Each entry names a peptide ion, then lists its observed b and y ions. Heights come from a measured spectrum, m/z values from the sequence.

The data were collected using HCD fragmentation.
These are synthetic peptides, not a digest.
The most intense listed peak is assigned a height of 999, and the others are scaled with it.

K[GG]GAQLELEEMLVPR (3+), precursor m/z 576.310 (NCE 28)
175.119 70 y1
242.666 20 y4++
250.135 10 b4++
272.172 699 y2
300.167 20 b2
306.677 30 b5++
308.186 60 y5++
371.204 110 b3
371.240 699 y3
372.707 20 y6++
427.740 100 b7++
437.229 30 y7++
484.324 929 y4
492.261 160 b8++
493.771 50 y8++
499.262 240 b4
556.783 250 b9++
558.292 10 y9++
612.346 380 b5
615.365 749 y5
622.303 120 b10++
678.845 40 b11++
741.389 999 b6
744.407 849 y6
854.473 420 b7
873.450 539 y7
983.516 210 b8
986.534 260 y8
1112.558 270 b9
1115.577 30 y9
1243.599 110 b10
1356.683 10 b11

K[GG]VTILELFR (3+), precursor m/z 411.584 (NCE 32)
175.119 260 y1
218.139 10 y3++
322.187 300 y2
339.203 10 y5++
342.214 120 b2
435.271 629 y3
443.261 400 b3
556.345 400 b4
564.314 999 y4
669.429 70 b5
677.398 539 y5
790.482 90 y6
798.472 30 b6
891.530 30 y7

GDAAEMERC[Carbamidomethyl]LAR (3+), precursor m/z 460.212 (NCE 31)
173.056 190 b2
175.119 140 y1
244.093 140 b3
246.156 40 y2
315.130 10 b4
338.190 100 y5++
359.240 20 y3
402.711 60 y6++
468.231 380 y7++
519.271 60 y4
532.752 879 y8++
568.271 969 y9++
603.790 999 y10++
661.303 20 y11++

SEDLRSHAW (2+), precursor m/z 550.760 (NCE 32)
205.097 539 y1
217.082 270 b2
276.134 420 y2
332.109 170 b3
385.209 240 y6++
413.193 999 y3
442.722 110 y7++
448.715 549 b8++
500.225 40 y4
507.244 70 y8++
601.294 120 b5
656.326 100 y5
688.326 190 b6
769.410 140 y6
825.385 779 b7
884.437 460 y7
896.422 290 b8
1013.480 30 y8

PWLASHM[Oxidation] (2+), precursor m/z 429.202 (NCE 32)
166.053 719 y1
284.139 999 b2
303.112 799 y2
390.144 509 y3
397.223 80 b3
461.181 539 y4
555.293 80 b5
574.265 759 y5
760.345 440 y6

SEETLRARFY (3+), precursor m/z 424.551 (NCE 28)
182.081 20 y1
217.082 90 b2
356.698 20 y5++
413.240 20 y6++
463.764 130 y7++
528.285 999 y8++
556.288 20 y4
592.807 400 y9++

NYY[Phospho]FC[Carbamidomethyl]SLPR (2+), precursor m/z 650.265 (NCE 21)
175.119 30 y1
272.172 470 y2
278.114 460 b2
385.256 110 y3
472.288 200 y4
521.143 260 b3
593.244 390 y8++
632.318 230 y5
668.212 90 b4
779.387 509 y6
828.242 60 b5
915.274 20 b6
1022.417 999 y7
1028.358 100 b7

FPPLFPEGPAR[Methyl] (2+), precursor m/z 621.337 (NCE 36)
189.135 60 y1
245.128 150 b2
320.674 60 y6++
342.181 50 b3
357.224 10 y3
394.208 50 y7++
414.246 220 y4
455.265 140 b4
499.277 70 y9++
543.289 30 y5
547.803 390 y10++
602.334 30 b5
640.341 599 y6
787.410 250 y7
900.494 120 y8
997.547 999 y9
1094.599 20 y10

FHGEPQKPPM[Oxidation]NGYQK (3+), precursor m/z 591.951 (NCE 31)
147.113 160 y1
275.171 40 y2
284.629 30 b5++
285.135 999 b2
342.156 150 b3
427.197 50 y7++
461.233 40 b8++
471.199 370 b4
475.724 519 y8++
539.771 60 y9++
568.251 30 b5
583.277 40 b10++
609.299 50 y5
652.327 340 y11++
696.310 120 b6
745.359 280 y13++
750.340 60 b13++
756.334 30 y6
824.405 100 b7
853.387 160 y7
950.440 629 y8
1078.535 60 y9

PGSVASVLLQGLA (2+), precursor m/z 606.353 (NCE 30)
155.081 63 b2
203.139 347 y2
242.114 126 b3
260.160 200 y3
341.182 231 b4
388.219 326 y4
412.219 368 b5
499.251 231 b6
501.303 168 y5
598.320 536 b7
614.387 126 y6
711.404 999 b8
824.488 337 b9
952.546 158 b10
1009.568 652 b11

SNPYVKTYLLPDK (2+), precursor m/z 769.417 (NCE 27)
147.113 50 y1
202.082 120 b2
262.140 30 y2
299.135 40 b3
359.193 569 y3
462.198 80 b4
472.277 80 y4
561.267 70 b5
585.361 20 y5
668.879 999 y11++
725.901 40 y12++
748.424 40 y6
790.409 20 b7
849.472 110 y7
953.473 10 b8
977.567 170 y8
1066.557 50 b9
1076.635 100 y9
1179.641 110 b10
1239.698 40 y10
1336.751 90 y11

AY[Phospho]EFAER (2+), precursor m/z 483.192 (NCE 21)
175.119 150 y1
304.162 200 y2
315.074 769 b2
375.199 460 y3
444.117 549 b3
447.673 10 y6++
522.267 559 y4
591.185 130 b4
651.310 999 y5
662.222 50 b5
791.265 40 b6
894.339 280 y6

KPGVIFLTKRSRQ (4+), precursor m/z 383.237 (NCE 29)
147.076 30 y1
226.155 60 b2
283.176 40 b3
296.851 20 y7+++
337.706 40 y5++
345.873 50 y8+++
382.245 310 b4
388.230 330 y6++
390.210 20 y3
444.772 669 y7++
467.949 100 y12+++
495.329 150 b5
518.307 999 y8++
574.849 160 y9++
624.383 50 y10++
642.397 40 b6
652.893 180 y11++

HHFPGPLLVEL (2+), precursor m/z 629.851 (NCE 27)
132.102 110 y1
261.145 100 y2
275.125 80 b2
337.164 40 b6++
360.213 70 y3
393.706 519 b7++
422.194 130 b3
450.248 999 b8++
499.782 430 b9++
564.303 330 b10++
576.268 80 b5
786.405 310 b7
837.508 60 y8
899.489 559 b8
998.557 420 b9
1127.600 90 b10